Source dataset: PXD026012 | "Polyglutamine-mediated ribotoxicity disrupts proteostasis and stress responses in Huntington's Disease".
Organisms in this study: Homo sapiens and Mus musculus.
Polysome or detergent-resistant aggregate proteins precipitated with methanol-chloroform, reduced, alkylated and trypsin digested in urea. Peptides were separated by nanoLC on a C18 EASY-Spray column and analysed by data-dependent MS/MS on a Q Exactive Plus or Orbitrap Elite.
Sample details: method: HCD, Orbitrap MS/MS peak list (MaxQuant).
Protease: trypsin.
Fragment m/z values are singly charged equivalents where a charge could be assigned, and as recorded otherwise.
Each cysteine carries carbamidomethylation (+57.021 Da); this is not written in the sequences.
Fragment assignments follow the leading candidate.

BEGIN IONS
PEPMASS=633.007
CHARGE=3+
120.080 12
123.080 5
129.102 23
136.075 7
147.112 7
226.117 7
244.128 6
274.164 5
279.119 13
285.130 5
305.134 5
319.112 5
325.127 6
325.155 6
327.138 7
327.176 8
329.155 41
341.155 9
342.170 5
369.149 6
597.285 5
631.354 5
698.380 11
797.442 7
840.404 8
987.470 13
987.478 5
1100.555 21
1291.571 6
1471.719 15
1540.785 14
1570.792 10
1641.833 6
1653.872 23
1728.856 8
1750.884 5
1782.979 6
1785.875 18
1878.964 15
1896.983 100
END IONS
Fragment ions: 147.112: y1; 597.285: y5; 840.404: y7; 987.478: y8; 1100.555: y9; 1540.785: y13; 1653.872: y14; 244.128: b2; 698.380: b6; 797.442: b7; 1750.884: b15; 129.102: y1-H2O; 226.117: b2-H2O; 1896.983: p; 120.080: imm(F); 136.075: imm(Y)
Best match: DKLNNLVLFDKATYDK
Match probability: 99%
Matched intensity: 53%
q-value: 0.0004
Taxon: Homo sapiens
Precursor neutral mass: 1895.999 Da
Order taken from the database: D1-K2, N4-L6, D10-K11, A12-D15